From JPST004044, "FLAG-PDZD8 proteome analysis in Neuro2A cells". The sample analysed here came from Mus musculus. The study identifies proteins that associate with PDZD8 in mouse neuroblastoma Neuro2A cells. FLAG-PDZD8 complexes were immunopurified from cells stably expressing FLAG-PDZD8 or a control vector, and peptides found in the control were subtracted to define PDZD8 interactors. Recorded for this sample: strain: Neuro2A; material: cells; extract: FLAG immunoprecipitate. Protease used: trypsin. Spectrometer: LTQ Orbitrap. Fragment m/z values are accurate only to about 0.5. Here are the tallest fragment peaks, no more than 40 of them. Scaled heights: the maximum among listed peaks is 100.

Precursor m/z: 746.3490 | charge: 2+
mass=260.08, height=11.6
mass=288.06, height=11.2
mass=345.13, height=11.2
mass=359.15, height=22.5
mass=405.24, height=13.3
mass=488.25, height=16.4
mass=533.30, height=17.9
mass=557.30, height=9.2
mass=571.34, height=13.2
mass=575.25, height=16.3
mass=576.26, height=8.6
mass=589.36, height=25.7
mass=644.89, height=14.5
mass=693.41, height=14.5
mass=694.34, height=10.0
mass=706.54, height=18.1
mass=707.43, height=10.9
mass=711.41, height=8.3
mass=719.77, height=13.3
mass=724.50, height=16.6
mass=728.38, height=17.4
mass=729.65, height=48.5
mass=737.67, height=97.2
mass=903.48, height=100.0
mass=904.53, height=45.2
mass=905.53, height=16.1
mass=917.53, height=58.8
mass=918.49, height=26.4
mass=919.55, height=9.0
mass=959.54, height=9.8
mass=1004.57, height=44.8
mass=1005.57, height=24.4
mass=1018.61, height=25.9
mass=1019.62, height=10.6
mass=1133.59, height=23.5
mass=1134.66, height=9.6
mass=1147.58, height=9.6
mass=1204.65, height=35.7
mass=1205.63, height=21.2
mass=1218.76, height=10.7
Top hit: C[+71.0371]LAETPLC[+57.0215]GATER (0.75)
Assigned peaks:
mz,ion
405.24,y3+
533.30,y5+
693.41,y6+
903.48,y8+
1004.57,y9+
1133.59,y10+
1204.65,y11+
288.06,b2+
359.15,b3+
488.25,b4+
589.36,b5+
959.54,b8+
571.34,b5-H2O+
260.08,a2+
737.67,precursor-H2O++
904.53,y8+ isotope
1005.57,y9+ isotope
1134.66,y10+ isotope
1205.63,y11+ isotope